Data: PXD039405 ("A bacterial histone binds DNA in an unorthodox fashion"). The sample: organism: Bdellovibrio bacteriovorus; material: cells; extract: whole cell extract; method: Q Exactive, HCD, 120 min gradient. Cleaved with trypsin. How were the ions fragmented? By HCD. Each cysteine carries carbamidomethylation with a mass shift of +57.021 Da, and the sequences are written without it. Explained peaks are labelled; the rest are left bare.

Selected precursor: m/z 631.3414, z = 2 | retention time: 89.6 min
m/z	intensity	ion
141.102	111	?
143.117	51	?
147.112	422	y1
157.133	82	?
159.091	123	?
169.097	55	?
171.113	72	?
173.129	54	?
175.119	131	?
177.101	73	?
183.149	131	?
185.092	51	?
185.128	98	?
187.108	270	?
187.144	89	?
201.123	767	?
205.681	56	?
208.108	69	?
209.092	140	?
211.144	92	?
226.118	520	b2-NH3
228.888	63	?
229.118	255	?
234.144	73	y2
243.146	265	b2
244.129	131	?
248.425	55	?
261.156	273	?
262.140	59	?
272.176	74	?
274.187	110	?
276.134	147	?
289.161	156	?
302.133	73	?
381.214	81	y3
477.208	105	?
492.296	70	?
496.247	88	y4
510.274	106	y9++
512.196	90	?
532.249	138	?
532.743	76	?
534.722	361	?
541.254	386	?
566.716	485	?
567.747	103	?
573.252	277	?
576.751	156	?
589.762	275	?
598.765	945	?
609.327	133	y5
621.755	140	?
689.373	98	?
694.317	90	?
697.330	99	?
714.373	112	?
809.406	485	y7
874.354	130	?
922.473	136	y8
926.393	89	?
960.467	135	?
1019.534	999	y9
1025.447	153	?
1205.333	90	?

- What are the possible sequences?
  KNPLAELDFSK, 99%

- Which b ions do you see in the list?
  b2.